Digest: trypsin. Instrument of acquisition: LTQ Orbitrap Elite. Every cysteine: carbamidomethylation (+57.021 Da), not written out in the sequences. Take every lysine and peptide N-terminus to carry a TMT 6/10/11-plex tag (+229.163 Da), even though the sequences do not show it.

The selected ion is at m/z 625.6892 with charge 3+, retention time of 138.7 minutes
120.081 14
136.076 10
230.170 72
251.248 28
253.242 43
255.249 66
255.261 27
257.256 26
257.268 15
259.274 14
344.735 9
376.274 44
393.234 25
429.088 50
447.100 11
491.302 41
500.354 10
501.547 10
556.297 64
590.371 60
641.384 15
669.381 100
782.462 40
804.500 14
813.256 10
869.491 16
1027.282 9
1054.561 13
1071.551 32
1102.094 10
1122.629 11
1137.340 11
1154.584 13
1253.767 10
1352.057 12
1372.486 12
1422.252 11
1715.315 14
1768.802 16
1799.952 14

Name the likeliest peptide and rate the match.
YYILSSDTIVDK
Posterior probability: 0.99

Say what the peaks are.
Y immonium = 136.076; intact tag = 230.170; y(1) = 376.274; b(1) = 393.234; y(2) = 491.302; b(2) = 556.297; y(3) = 590.371; a(3) = 641.384; b(3) = 669.381; b(4) = 782.462; y(5) = 804.500; b(5) = 869.491; b(7) = 1071.551; b(8)-H2O = 1154.584

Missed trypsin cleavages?
No missed sites.

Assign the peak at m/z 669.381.
The ion observed at m/z 669.381 is b(3). It represents the first 3 residues (YYI), charge 1+.

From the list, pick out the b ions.
b1, b2, b3, b4, b5 and b7.

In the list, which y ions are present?
y1, y2, y3 and y5.